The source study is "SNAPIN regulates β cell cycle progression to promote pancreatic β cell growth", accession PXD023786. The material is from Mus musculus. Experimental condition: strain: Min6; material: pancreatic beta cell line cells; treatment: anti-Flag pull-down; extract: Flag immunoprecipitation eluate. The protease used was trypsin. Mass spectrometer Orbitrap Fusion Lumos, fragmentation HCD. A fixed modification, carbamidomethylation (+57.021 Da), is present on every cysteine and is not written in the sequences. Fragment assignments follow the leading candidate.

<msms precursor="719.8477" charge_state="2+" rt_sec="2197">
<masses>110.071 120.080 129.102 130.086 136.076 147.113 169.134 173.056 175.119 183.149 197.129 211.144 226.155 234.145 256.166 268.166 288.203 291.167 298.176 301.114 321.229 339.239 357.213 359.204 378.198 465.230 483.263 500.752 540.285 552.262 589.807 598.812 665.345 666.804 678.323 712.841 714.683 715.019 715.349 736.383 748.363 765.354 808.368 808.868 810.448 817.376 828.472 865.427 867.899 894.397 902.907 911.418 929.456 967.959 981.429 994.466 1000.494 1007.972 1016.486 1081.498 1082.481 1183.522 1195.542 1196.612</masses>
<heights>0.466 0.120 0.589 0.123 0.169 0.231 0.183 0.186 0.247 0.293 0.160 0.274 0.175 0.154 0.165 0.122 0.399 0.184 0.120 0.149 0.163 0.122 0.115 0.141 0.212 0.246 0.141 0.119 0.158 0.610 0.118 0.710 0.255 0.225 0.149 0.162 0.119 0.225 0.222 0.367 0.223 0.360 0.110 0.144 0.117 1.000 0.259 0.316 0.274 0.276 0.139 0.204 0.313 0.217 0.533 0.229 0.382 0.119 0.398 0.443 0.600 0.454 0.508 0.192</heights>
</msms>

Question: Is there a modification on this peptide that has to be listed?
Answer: No modification to report.

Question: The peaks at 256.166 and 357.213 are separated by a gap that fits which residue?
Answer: The gap amounts to 101.047; the matching residue is threonine (T) at residue mass 101.048.

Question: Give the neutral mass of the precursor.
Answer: 1437.681 Da, obtained as 2 × (m/z − 1.00728).

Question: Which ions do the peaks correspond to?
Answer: {"175.119": "y1 +R", "678.323": "y6", "765.354": "y7 +S", "894.397": "y8 +E", "981.429": "y9 +S", "1082.481": "y10 +T", "1183.522": "y11 +T", "256.166": "b3 +AAL", "357.213": "b4 +T"}

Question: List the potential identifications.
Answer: AALTTSESTMAAER
Est. probability: 99%
Alternatives: none found

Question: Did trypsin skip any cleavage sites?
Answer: Missed sites: 0.

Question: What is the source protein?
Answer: Probable ATP-dependent RNA helicase DDX20 (Ddx20, Q9JJY4), residues 10 to 23 (other genes whose proteins hold it: 1).

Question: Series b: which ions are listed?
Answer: b3 and b4.

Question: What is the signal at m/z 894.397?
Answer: The ion y8 accounts for m/z 894.397: the last 8 residues (ESTMAAER), charge 1+.